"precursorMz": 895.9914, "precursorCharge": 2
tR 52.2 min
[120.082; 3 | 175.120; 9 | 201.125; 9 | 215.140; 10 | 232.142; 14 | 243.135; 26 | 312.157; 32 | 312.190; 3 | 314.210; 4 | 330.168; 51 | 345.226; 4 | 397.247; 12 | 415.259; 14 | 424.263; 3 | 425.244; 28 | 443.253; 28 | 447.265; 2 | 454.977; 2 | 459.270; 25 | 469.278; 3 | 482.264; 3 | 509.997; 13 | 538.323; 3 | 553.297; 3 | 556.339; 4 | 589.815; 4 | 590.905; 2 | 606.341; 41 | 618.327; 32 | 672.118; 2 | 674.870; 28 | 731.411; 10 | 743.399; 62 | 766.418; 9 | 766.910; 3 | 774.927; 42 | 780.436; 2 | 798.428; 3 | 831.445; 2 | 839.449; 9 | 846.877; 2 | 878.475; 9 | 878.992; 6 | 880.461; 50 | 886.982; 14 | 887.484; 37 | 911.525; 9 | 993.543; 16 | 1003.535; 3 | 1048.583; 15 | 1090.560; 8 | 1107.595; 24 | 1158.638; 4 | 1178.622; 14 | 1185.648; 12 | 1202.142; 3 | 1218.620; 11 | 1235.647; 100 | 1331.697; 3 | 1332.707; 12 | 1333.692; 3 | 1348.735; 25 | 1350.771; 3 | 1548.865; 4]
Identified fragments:
m/z 175.120: y1+
m/z 232.142: y2+
m/z 345.226: y3+
m/z 459.270: y4+
m/z 606.341: y5+
m/z 743.399: y6+
m/z 880.461: y7+
m/z 993.543: y8+
m/z 1107.595: y9+
m/z 1178.622: y10+
m/z 589.815: y10++
m/z 1235.647: y11+
m/z 618.327: y11++
m/z 1348.735: y12+
m/z 674.870: y12++
m/z 731.411: y13++
m/z 774.927: y14++
m/z 839.449: y15++
m/z 243.135: b2+
m/z 330.168: b3+
m/z 443.253: b4+
m/z 556.339: b5+
m/z 911.525: b9+
m/z 1048.583: b10+
m/z 1185.648: b11+
m/z 1332.707: b12+
m/z 1090.560: y9-NH3+
m/z 1218.620: y11-NH3+
m/z 1331.697: y12-NH3+
m/z 766.418: y14-NH3++
m/z 312.157: b3-H2O+
m/z 425.244: b4-H2O+
m/z 538.323: b5-H2O+
m/z 780.436: b8-H2O+
m/z 215.140: a2+
m/z 415.259: a4+
m/z 886.982: precursor-H2O++
m/z 887.484: precursor-NH3++
m/z 201.125: internal SL
m/z 314.210: internal SLI
m/z 120.082: imm. F
Putative peptide: IESLIGANLHHFNLGR - 99%
Modified residues: none
Formula: C80H127N25O22
Calculated mass: 1789.9588 Da
Explained intensity: 90%
Bonds covered: 15 of 15
Protein's organism: Homo sapiens
Measured neutral mass: 1789.968 Da

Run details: Sample species: Homo sapiens. The proteins were cleaved with trypsin. Spectra were acquired by HCD fragmentation.